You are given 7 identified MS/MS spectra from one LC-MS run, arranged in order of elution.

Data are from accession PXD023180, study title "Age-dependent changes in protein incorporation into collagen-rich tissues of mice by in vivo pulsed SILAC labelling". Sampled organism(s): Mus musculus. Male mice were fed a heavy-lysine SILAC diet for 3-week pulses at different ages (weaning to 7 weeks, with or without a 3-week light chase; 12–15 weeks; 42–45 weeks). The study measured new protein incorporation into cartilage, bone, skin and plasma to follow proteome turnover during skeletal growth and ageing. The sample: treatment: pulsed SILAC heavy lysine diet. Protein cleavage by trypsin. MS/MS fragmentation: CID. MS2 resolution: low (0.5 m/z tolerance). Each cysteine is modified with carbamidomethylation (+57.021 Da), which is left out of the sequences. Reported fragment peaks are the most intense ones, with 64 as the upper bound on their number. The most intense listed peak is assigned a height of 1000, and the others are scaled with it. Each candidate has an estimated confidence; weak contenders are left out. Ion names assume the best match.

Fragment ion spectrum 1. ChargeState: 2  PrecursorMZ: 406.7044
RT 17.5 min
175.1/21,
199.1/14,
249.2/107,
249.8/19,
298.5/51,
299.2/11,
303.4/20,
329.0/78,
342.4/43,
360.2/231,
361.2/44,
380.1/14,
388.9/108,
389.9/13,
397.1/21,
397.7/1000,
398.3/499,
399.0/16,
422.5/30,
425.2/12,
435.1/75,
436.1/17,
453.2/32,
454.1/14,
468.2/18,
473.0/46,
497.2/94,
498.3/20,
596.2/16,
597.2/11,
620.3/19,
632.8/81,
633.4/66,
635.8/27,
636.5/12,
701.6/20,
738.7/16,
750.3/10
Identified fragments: 397.7 is parent-H2O^2, 360.2 is y_3, 249.2 is y_4^2, 497.2 is y_4, 435.1 is b_4-H2O, 361.2 is y_3 13C, 453.2 is b_4, 175.1 is y_1, 498.3 is y_4 13C, 436.1 is b_4-H2O 13C
Peptide candidates:
#1 ESVHGQR | 99%
Bonds covered: 3 of 6 | From protein: Filaggrin-2 (Flg2, Q2VIS4) | Order not shown by the fragments: E1-V3, G5-Q6

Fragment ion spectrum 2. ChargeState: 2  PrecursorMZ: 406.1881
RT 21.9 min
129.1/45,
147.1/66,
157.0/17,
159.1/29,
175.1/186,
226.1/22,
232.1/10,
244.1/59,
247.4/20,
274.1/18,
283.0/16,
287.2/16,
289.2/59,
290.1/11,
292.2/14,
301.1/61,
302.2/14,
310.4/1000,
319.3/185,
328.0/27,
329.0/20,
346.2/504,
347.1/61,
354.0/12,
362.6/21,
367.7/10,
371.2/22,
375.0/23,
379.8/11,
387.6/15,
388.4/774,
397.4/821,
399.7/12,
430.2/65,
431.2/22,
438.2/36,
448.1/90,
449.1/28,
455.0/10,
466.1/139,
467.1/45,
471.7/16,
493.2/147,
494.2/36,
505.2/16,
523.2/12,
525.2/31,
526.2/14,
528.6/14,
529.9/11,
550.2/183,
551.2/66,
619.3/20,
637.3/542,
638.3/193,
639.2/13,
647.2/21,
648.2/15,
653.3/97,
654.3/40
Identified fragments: 310.4 is y_7-H2O^2, 397.4 is parent-H2O^2, 637.3 is y_7, 346.2 is y_4, 638.3 is y_7 13C, 175.1 is b_2 or y_1, 319.3 is y_7^2 or b_4, 550.2 is y_6, 493.2 is y_5, 466.1 is b_5, 448.1 is b_5-H2O, 551.2 is y_6 13C, 147.1 is a_2, 301.1 is b_4-H2O, 244.1 is b_3-H2O, 289.2 is y_3, 467.1 is b_5 13C, 438.2 is a_5, 494.2 is y_5 13C, 449.1 is b_5-H2O 13C, 362.6 is y_8^2
Peptide candidates:
#1 SSSGFGGGR | 99%
Bonds covered: 6 of 8 | From protein: Keratin, type II cytoskeletal 1b (Krt77, Q6IFZ6) | Order not shown by the fragments: G7-R9

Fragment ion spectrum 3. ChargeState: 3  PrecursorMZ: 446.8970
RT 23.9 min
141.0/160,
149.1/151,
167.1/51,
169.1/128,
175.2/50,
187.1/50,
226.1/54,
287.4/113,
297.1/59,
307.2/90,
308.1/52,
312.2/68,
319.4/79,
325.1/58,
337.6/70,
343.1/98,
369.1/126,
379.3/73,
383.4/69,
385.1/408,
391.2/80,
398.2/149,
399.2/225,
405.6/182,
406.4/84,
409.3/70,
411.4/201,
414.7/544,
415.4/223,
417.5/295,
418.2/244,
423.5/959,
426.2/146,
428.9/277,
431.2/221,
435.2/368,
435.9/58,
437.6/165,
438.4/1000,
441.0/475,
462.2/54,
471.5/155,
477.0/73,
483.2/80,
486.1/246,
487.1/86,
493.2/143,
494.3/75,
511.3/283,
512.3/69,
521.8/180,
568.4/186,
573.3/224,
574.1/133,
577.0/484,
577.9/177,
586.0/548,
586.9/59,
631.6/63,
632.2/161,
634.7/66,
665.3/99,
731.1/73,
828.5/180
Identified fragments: 423.5 is y_12^3, 586.0 is y_11^2, 414.7 is y_8^2, 441.0 is parent-H2O^3, 511.3 is b_5, 486.1 is y_4, 418.2 is b_9-H2O^2, 399.2 is y_3, 573.3 is y_5, 521.8 is y_10^2, 828.5 is y_8, 141.0 is a_2, 471.5 is y_9^2, 398.2 is b_4, 493.2 is b_5-H2O, 169.1 is b_2, 665.3 is b_7, 487.1 is y_4 13C, 337.6 is y_6^2, 512.3 is b_5 13C, 312.2 is y_2, 297.1 is b_3, 175.2 is y_1
Peptide candidates:
#1 APQTLPGTSSSHR | 99%
Bonds covered: 11 of 12 | From protein: Collagen alpha-1(VII) chain (Col7a1, Q63870) | Order not shown by the fragments: P6-G7

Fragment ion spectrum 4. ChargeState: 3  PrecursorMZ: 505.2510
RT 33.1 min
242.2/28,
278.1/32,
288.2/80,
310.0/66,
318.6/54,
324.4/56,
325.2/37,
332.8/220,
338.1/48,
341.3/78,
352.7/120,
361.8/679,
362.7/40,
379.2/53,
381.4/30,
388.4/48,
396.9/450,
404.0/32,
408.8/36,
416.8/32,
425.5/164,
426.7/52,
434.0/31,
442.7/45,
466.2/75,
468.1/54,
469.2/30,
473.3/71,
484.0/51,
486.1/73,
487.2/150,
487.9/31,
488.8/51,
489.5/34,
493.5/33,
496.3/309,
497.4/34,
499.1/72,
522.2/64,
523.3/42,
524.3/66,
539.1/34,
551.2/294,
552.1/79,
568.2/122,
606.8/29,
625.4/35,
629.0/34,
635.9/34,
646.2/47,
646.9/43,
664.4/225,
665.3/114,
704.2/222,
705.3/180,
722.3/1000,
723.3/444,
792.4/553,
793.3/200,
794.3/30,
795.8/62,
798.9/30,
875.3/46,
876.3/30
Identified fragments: 722.3 is y_6, 361.8 is y_6^2, 792.4 is b_7, 396.9 is b_7^2, 723.3 is y_6 13C, 551.2 is b_5, 664.4 is b_6, 332.8 is b_6^2, 793.3 is b_7 13C, 425.5 is y_7^2, 568.2 is y_4, 352.7 is y_6-H2O^2, 665.3 is b_6 13C, 552.1 is b_5 13C, 524.3 is b_10^2, 379.2 is b_3
Peptide candidates:
#1 HQLDGLQPGTEYR | 99%
Bonds covered: 6 of 12 | From protein: Collagen alpha-1(VII) chain (Col7a1, Q63870) | Order not shown by the fragments: H1-L3, D4-G5, P8-G9, E11-R13

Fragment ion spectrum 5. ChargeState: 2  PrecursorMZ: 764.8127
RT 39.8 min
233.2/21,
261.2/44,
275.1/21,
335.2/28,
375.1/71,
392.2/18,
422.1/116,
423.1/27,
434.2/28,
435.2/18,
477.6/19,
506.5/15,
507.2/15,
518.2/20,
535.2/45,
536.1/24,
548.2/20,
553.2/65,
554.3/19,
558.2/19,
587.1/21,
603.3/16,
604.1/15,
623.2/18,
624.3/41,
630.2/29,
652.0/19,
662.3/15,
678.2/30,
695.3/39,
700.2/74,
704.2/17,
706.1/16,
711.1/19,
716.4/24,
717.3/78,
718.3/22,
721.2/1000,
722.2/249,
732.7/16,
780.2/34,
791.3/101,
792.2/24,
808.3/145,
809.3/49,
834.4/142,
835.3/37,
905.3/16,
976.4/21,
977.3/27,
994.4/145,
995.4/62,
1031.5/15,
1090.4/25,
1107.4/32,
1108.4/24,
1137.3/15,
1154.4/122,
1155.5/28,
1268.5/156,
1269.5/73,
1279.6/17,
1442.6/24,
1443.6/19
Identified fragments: 721.2 is y_6, 722.2 is y_6 13C, 1268.5 is y_10, 808.3 is b_6, 994.4 is y_8, 834.4 is y_7, 1154.4 is y_9, 422.1 is y_3, 791.3 is b_6-NH3, 1269.5 is y_10 13C, 375.1 is b_3, 553.2 is y_4, 995.4 is y_8 13C, 809.3 is b_6 13C, 261.2 is b_2, 624.3 is y_5, 695.3 is b_5, 835.3 is y_7 13C, 780.2 is a_6, 1107.4 is b_9, 678.2 is b_5-NH3, 1155.5 is y_9 13C, 335.2 is y_2, 423.1 is y_3 13C, 977.3 is y_8-NH3, 1090.4 is b_9-NH3, 792.2 is b_6-NH3 13C, 1108.4 is b_9 13C, 716.4 is y_11^2, 233.2 is a_2, 518.2 is b_4-NH3, 554.3 is y_4 13C
Peptide candidates:
#1 PYNCCLPAMSCR | 99%
Bonds covered: 10 of 11 | Order not shown by the fragments: C11-R12

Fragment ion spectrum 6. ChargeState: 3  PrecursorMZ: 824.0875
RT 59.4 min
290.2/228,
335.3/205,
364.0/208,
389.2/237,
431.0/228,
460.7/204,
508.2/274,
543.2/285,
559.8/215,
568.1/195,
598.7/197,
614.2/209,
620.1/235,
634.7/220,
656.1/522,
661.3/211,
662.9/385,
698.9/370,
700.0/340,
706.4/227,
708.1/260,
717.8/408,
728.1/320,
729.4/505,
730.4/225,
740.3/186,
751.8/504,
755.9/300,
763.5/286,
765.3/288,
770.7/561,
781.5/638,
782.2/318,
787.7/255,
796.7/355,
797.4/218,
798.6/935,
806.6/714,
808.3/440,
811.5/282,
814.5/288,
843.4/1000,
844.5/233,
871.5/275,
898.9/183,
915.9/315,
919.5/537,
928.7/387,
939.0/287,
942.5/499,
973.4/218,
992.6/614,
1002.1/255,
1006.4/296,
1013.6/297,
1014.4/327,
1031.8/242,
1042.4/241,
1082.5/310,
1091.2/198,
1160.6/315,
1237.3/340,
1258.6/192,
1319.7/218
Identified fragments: 843.4 is y_8, 656.1 is b_12^2, 729.4 is b_13^2, 942.5 is y_9, 808.3 is b_8, 1160.6 is y_11, 755.9 is b_14-H2O^2, 1013.6 is y_10, 1006.4 is b_19^2, 814.5 is b_15^2, 765.3 is b_14^2, 844.5 is y_8 13C, 290.2 is y_2, 614.2 is y_6, 1091.2 is b_21^2
Peptide candidates:
#1 RLAPGTDPIQNFFAVDNGPGLDR | 90%
Bonds covered: 8 of 22 | From protein: Collagen alpha-1(VII) chain (Col7a1, Q63870) | Order not shown by the fragments: R1-P8, I9-F12, D16-N17, G18-P19, G20-L21, D22-R23

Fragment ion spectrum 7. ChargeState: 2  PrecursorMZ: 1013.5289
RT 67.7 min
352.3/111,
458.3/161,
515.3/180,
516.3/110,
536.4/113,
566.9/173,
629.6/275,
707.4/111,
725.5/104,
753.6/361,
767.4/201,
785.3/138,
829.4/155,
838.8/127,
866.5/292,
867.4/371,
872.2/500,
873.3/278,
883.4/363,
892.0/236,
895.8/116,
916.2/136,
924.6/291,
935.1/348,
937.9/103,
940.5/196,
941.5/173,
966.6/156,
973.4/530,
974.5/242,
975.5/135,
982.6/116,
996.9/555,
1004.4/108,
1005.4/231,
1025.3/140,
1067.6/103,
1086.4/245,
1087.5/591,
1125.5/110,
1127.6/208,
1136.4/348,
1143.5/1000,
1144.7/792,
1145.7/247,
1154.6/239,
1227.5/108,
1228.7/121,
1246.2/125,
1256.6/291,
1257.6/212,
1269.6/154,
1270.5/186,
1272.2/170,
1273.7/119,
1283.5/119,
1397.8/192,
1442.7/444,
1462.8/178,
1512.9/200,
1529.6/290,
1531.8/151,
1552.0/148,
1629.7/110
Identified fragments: 1143.5 is y_10, 1144.7 is y_10 13C, 973.4 is y_8, 872.2 is y_7, 1442.7 is y_12, 883.4 is b_8, 866.5 is b_8-NH3, 1256.6 is y_11, 1529.6 is y_13, 873.3 is y_7 13C, 1086.4 is y_9, 974.5 is y_8 13C, 1154.6 is b_11, 1257.6 is y_11 13C, 940.5 is b_9, 1397.8 is b_13, 515.3 is y_4, 458.3 is y_3, 1269.6 is b_12, 1125.5 is y_10-H2O, 1004.4 is parent-H2O^2
Peptide candidates:
#1 LANVVSWIGLTDQNGPWR | 99%
Bonds covered: 11 of 17 | From protein: C-type lectin domain family 10 member A (Clec10a, P49300) | Order not shown by the fragments: L1-V5, P16-R18